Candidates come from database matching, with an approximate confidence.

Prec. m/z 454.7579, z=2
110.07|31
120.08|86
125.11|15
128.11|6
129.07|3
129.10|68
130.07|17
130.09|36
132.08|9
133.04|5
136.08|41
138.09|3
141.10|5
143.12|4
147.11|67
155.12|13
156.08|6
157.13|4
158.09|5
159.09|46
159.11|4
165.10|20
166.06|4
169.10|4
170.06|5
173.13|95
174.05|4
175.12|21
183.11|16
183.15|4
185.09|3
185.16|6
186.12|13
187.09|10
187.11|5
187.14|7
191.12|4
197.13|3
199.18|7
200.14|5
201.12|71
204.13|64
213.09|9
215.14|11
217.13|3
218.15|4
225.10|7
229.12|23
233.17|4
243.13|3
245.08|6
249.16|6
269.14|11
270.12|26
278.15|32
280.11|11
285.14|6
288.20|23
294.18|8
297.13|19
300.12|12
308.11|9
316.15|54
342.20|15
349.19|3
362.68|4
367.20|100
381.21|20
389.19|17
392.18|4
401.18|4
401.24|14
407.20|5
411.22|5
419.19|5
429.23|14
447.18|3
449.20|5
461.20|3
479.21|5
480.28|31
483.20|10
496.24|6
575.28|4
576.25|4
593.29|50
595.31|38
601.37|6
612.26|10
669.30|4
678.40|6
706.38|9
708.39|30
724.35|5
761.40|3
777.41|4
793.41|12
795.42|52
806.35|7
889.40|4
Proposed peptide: LSLDIYGK
How sure: confident
Modifications: none | Monoisotopic mass: 907.5015 Da | Precursor error: -0.3 ppm | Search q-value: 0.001
Peaks accounted for:
- y3, 367.20
- a2, 173.13
- b2, 201.12
- y1-H2O, 129.10
- y1, 147.11
- y2, 204.13
- internal SLD, 316.15
- y7, 795.42
- immonium Y, 136.08
- y5, 595.31
- y1-NH3, 130.09
- y4, 480.28
- y6, 708.39
- internal LD, 229.12
- b2-H2O, 183.11
- internal LDI, 342.20
- b4, 429.23
- a4, 401.24
- y2-H2O, 186.12
- internal DIYG, 449.20
- y2-NH3, 187.11
- b4-H2O, 411.22
- y7-H2O, 777.41
- internal DIY, 392.18
- y3-H2O, 349.19

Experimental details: Species in the dataset: Spodoptera frugiperda and Trichoplusia ni. The sample: strain: Sf21; material: cells; extract: tryptic peptides, high pH reversed-phase prefractionated; method: MaxQuant Andromeda peak list, HCD FTMS. Cleaved with trypsin. Multiply charged fragments may be listed at their singly charged m/z, since the data were charge-deconvoluted.